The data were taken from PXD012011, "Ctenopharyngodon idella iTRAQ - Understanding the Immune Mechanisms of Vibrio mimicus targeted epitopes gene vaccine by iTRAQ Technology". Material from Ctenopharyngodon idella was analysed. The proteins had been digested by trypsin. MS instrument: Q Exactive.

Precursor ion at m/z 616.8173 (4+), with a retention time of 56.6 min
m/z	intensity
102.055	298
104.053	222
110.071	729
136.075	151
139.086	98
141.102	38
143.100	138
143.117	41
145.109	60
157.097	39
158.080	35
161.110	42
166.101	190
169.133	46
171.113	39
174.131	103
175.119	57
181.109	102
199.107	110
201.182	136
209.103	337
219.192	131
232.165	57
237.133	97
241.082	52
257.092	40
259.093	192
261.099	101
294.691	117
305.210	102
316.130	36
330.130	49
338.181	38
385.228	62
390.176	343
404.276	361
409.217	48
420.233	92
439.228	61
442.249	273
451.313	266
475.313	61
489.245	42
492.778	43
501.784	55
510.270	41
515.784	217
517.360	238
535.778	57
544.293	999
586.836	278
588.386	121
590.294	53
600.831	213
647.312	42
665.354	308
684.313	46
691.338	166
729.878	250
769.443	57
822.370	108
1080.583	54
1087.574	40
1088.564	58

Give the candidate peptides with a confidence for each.
[iTRAQ8plex]-VIHDNFGIEEALMTTVHAY
Conf.: secure

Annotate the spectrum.
- 390.176: y3
- 489.245: y4
- 590.294: y5
- 691.338: y6
- 822.370: y7
- 404.276: b1
- 517.360: b2
- 769.443: b4
- 385.228: b4 2+
- 442.249: b5 2+
- 515.784: b6 2+
- 1087.574: b7
- 544.293: b7 2+
- 600.831: b8 2+
- 665.354: b9 2+
- 729.878: b10 2+
- 535.778: b7-NH3 2+
- 143.117: int GI-CO
- 171.113: int GI
- 181.109: int HA-CO
- 209.103: int HA
- 237.133: int VH
- 241.082: int EE-H2O
- 259.093: int EE
- 330.130: int EEA
- 338.181: int TVH
- 409.217: int TVHA
- 439.228: int TTVH
- 102.055: immonium E
- 104.053: immonium M
- 110.071: immonium H
- 136.075: immonium Y
- 305.210: intact tag